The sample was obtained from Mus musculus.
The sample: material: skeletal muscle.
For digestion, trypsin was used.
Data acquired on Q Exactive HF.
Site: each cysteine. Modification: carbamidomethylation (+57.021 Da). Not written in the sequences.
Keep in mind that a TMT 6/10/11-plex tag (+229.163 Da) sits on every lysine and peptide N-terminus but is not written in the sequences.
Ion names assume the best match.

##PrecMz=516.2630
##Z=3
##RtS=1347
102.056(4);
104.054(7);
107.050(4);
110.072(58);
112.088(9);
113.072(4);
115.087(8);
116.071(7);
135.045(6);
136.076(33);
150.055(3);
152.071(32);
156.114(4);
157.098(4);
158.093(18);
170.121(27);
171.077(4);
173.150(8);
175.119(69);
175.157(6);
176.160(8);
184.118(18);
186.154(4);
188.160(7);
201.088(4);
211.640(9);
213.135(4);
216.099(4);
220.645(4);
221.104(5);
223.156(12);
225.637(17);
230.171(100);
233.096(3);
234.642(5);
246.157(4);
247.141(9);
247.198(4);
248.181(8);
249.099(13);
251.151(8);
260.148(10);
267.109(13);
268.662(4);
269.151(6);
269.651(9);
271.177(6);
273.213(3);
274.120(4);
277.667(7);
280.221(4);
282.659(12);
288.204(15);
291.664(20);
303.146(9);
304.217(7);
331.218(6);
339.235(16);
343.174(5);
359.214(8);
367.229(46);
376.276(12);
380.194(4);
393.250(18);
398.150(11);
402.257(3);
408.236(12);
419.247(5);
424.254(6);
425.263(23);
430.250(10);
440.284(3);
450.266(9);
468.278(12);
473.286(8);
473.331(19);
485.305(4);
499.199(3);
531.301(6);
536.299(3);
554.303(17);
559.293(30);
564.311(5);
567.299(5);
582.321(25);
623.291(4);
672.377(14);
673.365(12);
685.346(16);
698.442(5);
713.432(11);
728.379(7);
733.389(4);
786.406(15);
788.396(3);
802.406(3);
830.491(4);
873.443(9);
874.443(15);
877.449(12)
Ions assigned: 175.119 [y1], 288.204 [y2], 425.263 [y3], 213.135 [y3++], 554.303 [y4], 367.229 [b1], 184.118 [b1++], 468.278 [b2], 234.642 [b2++], 582.321 [b3], 291.664 [b3++], 158.093 [y1-NH3], 271.177 [y2-NH3], 408.236 [y3-NH3], 536.299 [y4-H2O], 450.266 [b2-H2O], 225.637 [b2-H2O++], 564.311 [b3-H2O], 282.659 [b3-H2O++], 339.235 [a1], 440.284 [a2], 380.194 [internal-EHI], 102.056 [Imm-E], 104.054 [Imm-M], 110.072 [Imm-H], 112.088 [Imm-R-NH3], 136.076 [Imm-Y], 230.171 [whole tag]
First choice: HTNYTM(ox)EHIR
Assignment confidence: 50%
Other possibilities: HTNYTM(ox)EHLR [50%]
Neutral mass: 1545.767 Da